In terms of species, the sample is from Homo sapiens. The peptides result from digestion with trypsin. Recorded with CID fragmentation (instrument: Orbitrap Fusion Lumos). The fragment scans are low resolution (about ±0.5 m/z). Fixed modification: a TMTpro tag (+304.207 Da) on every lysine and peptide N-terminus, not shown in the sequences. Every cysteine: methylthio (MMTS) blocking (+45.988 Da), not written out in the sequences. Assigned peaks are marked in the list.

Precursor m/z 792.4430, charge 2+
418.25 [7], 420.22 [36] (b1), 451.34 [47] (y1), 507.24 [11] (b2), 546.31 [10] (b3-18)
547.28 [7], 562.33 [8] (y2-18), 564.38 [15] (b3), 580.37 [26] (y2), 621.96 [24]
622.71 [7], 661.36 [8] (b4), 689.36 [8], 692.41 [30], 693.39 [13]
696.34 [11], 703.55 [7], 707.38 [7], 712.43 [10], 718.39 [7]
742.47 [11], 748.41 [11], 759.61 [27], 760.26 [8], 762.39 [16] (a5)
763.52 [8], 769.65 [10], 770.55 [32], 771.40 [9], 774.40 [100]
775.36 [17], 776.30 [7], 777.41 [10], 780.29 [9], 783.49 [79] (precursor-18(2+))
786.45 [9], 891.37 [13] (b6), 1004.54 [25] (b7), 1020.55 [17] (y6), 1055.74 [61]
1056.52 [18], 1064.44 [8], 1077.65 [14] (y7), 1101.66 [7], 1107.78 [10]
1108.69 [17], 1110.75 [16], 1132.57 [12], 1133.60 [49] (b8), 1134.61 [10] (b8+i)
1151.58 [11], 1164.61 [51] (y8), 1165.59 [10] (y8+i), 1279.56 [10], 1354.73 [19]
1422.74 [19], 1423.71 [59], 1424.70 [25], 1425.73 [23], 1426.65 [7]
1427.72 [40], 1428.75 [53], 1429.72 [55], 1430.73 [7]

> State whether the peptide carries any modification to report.
None.

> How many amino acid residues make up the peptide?
9 residues long.

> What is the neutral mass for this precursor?
Subtract 1.00728 from the m/z and multiply the result by 2: 1582.871 Da.

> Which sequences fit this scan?
DSGPETLEK
Reliability: 0.99
Alternative assignments: none close

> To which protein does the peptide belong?
Junction-mediating and -regulatory protein (JMY, Q8N9B5), residues 831 to 839.

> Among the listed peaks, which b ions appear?
b1, b2, b3, b4, b6, b7 and b8.

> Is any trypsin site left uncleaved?
No site was missed.